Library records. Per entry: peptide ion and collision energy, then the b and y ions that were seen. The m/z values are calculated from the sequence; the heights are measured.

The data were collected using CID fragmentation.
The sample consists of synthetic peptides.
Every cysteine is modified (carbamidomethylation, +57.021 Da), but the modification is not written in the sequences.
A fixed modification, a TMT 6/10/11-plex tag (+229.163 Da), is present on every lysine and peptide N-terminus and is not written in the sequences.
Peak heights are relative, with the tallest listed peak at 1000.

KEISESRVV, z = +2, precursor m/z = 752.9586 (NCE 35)
mz[373.26]=20 y3 / mz[458.80]=20 b4²⁺ / mz[460.29]=650 y4 / mz[523.32]=60 b5²⁺ / mz[566.83]=60 b6²⁺ / mz[587.43]=110 b1 / mz[589.33]=30 y5 / mz[644.88]=1000 b7²⁺ / mz[676.36]=100 y6 / mz[694.42]=390 b8²⁺ /
mz[716.47]=270 b2 / mz[789.45]=200 y7 / mz[829.55]=70 b3 / mz[916.59]=70 b4 / mz[918.49]=110 y8 / mz[1045.63]=650 b5 / mz[1132.66]=30 b6

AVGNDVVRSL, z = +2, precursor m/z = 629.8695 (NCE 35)
mz[301.21]=70 b1 / mz[375.24]=20 y3 / mz[400.28]=60 b2 / mz[457.30]=30 b3 / mz[474.30]=30 y4 / mz[520.81]=260 b8²⁺ / mz[564.32]=130 b9²⁺ / mz[571.34]=30 b4 / mz[573.37]=1000 y5 / mz[686.37]=490 b5 /
mz[688.40]=90 y6 / mz[785.44]=130 b6 / mz[802.44]=20 y7 / mz[859.46]=90 y8 / mz[884.50]=90 b7 / mz[958.53]=80 y9

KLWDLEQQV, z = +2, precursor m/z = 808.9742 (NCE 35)
mz[374.20]=20 y3 / mz[501.31]=710 b4²⁺ / mz[557.85]=100 b5²⁺ / mz[587.43]=110 b1 / mz[616.33]=30 y5 / mz[622.38]=340 b6²⁺ / mz[686.41]=860 b7²⁺ / mz[700.51]=80 b2 / mz[731.36]=10 y6 / mz[750.43]=1000 b8²⁺ /
mz[886.59]=80 b3 / mz[917.44]=10 y7 / mz[1001.62]=270 b4 / mz[1030.52]=10 y8 / mz[1114.70]=100 b5 / mz[1243.75]=210 b6 / mz[1371.80]=130 b7

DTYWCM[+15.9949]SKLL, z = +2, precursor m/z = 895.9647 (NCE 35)
mz[345.20]=286 b1 / mz[446.24]=143 b2 / mz[609.31]=286 b3 / mz[689.48]=143 y4 / mz[773.88]=428 b8²⁺ / mz[795.39]=286 b4 / mz[830.42]=1000 b9²⁺ / mz[955.42]=143 b5 / mz[996.54]=143 y6 / mz[1182.62]=143 y7

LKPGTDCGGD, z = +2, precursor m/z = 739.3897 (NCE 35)
mz[248.09]=50 y3 / mz[343.25]=50 b1 / mz[408.12]=30 y4 / mz[478.32]=40 b5²⁺ / mz[535.83]=1000 b6²⁺ / mz[568.27]=20 y9²⁺ / mz[615.85]=130 b7²⁺ / mz[624.19]=270 y6 / mz[644.36]=120 b8²⁺ / mz[672.87]=160 b9²⁺ /
mz[681.21]=30 y7 / mz[700.51]=410 b2 / mz[778.27]=310 y8 / mz[854.59]=10 b4 / mz[1070.66]=30 b6 / mz[1135.53]=60 y9

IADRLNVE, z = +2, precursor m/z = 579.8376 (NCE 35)
mz[247.13]=80 y2 / mz[343.25]=440 b1 / mz[361.17]=10 y3 / mz[373.20]=20 y6²⁺ / mz[399.76]=50 b5²⁺ / mz[408.71]=140 y7²⁺ / mz[414.29]=210 b2 / mz[456.78]=760 b6²⁺ / mz[474.26]=50 y4 / mz[506.31]=940 b7²⁺ /
mz[529.32]=1000 b3 / mz[630.36]=870 y5 / mz[685.42]=50 b4 / mz[745.38]=120 y6 / mz[798.50]=30 b5 / mz[816.42]=630 y7 / mz[912.55]=80 b6 / mz[1011.61]=30 b7

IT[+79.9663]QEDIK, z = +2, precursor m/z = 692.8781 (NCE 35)
mz[343.25]=110 b1 / mz[367.22]=40 y4²⁺ / mz[376.28]=420 y1 / mz[431.25]=20 y5²⁺ / mz[489.36]=700 y2 / mz[521.75]=30 y6²⁺ / mz[524.27]=120 b2 / mz[604.39]=170 y3 / mz[652.33]=1000 b3 / mz[733.43]=150 y4 /
mz[781.37]=120 b4 / mz[861.49]=590 y5 / mz[896.40]=400 b5 / mz[1009.48]=130 b6 / mz[1042.50]=40 y6

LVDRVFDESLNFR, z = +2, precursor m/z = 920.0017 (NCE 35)
mz[322.19]=10 y2 / mz[343.25]=40 b1 / mz[436.23]=10 y3 / mz[442.32]=30 b2 / mz[537.81]=50 b7²⁺ / mz[549.31]=20 y4 / mz[557.35]=200 b3 / mz[602.33]=20 b8²⁺ / mz[636.35]=210 y5 / mz[641.83]=270 y10²⁺ /
mz[699.34]=10 y11²⁺ / mz[702.39]=20 b10²⁺ / mz[713.45]=40 b4 / mz[748.88]=70 y12²⁺ / mz[759.41]=150 b11²⁺ / mz[765.39]=1000 y6 / mz[812.52]=10 b5 / mz[832.95]=90 b12²⁺ / mz[880.42]=80 y7 / mz[959.59]=40 b6 /
mz[1027.48]=40 y8 / mz[1074.61]=990 b7 / mz[1126.55]=70 y9 / mz[1203.66]=100 b8 / mz[1282.65]=70 y10 / mz[1403.77]=20 b10 / mz[1517.82]=20 b11 / mz[1664.88]=30 b12

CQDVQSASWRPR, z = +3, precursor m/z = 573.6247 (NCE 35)
mz[175.12]=64 y1 / mz[272.17]=128 y2 / mz[351.20]=21 y5²⁺ / mz[386.71]=43 y6²⁺ / mz[390.20]=85 b1 / mz[428.27]=64 y3 / mz[430.23]=106 y7²⁺ / mz[494.26]=128 y8²⁺ / mz[518.26]=85 b2 / mz[543.79]=1000 y9²⁺ /
mz[601.31]=64 y10²⁺ / mz[614.35]=64 y4 / mz[633.29]=894 b3 / mz[665.34]=85 y11²⁺ / mz[701.38]=128 y5 / mz[724.35]=192 b10²⁺ / mz[732.35]=255 b4 / mz[772.42]=277 y6 / mz[859.45]=85 y7 / mz[860.41]=128 b5 /
mz[947.45]=21 b6 / mz[987.51]=43 y8